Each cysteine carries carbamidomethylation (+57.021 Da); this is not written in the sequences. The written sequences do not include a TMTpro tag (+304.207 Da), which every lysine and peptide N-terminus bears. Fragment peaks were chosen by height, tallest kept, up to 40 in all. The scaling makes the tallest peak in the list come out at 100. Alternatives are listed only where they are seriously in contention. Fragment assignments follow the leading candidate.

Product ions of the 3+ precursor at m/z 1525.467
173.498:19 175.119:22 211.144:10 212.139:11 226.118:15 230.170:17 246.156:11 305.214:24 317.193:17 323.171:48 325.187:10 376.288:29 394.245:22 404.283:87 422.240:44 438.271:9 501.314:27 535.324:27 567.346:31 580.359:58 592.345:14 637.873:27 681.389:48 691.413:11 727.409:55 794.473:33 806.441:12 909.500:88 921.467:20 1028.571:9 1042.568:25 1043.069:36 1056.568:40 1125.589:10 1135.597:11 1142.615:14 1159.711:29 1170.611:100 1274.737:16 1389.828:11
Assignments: 175.119 y1 | 246.156 y2 | 317.193 y3 | 501.314 y5 | 727.409 y7 | 1159.711 y8 | 580.359 y8++ | 1274.737 y9 | 637.873 y9++ | 1042.568 y16++ | 1135.597 y18++ | 404.283 b1 | 567.346 b2 | 681.389 b3 | 794.473 b4 | 909.500 b5 | 1056.568 b6 | 1170.611 b7 | 376.288 a1 | 1028.571 a6 | 1142.615 a7 | 211.144 internal PL | 226.118 internal PQ | 323.171 internal PPQ | 325.187 internal PQV | 422.240 internal PPQV | 438.271 internal PQVL | 535.324 internal PPQVL | 592.345 internal PPQVLG | 305.214 cleaved tag | 1043.069 y16++ M+1
Proposed peptides: {"VYNLDFNPPQVLGVDDITGEPLVQQEDDKPEALAAR": "90%"}
Modified residues: only the fixed ones | Chemical formula: C191[13C]14H323N47[15N]4O66 | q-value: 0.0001 | Protein: Adenylate kinase 4, mitochondrial (Ak4, Q9WUS0) | Position in protein: 135-170 | Observed mass: 4573.379 Da | Residues whose order the peaks leave open: P8-T18, G19-E20, P21-D27, P30-E31, A32-L33

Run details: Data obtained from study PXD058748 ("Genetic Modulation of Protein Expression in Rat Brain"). The material is from Rattus norvegicus. Sample conditions: material: whole brain. Peptides were generated by digestion with trypsin. For these measurements the instrument was Orbitrap Fusion and fragmentation was done by HCD.